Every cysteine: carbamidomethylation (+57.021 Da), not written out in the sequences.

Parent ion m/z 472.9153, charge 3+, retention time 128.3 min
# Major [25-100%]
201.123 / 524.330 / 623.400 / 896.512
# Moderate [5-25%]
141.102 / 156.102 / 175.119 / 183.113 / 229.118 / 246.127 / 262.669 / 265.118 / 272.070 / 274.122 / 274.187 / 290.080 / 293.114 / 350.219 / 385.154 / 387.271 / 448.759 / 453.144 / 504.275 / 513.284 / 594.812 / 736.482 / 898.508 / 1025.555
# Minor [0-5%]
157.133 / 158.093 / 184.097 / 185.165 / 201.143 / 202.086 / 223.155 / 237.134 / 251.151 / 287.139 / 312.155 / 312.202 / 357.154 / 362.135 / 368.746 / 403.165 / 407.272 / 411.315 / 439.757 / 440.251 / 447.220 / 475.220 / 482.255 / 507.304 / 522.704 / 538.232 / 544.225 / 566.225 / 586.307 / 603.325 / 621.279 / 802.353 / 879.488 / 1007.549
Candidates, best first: {"DLYECLVHLVR": "99%"}
PTMs: only the fixed ones
Formula: C63H101N17O18S
Precursor mass error: +0.7 ppm
Share of listed intensity explained: 87%
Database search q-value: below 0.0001
Organism: Bdellovibrio bacteriovorus
Order not fixed by the main ion series: D1-L2
Peak identities: a2 = 201.123, y4 = 524.330, y5 = 623.400, y7 = 896.512, y6 = 736.482, int YE-CO = 265.118, y3 = 387.271, y7++ = 448.759, y1 = 175.119, y8-H2O++ = 504.275, int YEC = 453.144, int CL-CO = 246.127, int YE = 293.114, y2 = 274.187, b2 = 229.118, y8 = 1025.555, int EC = 290.080, y4++ = 262.669, y8++ = 513.284, y9++ = 594.812, int EC-H2O = 272.070, int LVH = 350.219, int ECL-H2O = 385.154, int CL = 274.122, int ECL = 403.165, y6++ = 368.746, int HL = 251.151, y7-NH3++ = 440.251, y4-NH3 = 507.304, int LYEC = 566.225, y5++ = 312.202, y7-NH3 = 879.488, y8-H2O = 1007.549, int VH = 237.134, y1-NH3 = 158.093, int HL-CO = 223.155

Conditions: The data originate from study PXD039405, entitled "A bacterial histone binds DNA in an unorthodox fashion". Conditions of this sample: organism: Bdellovibrio bacteriovorus; material: cells; extract: whole cell extract; method: Q Exactive, HCD, 120 min gradient. The sample was digested using trypsin. Peptides were fragmented with HCD.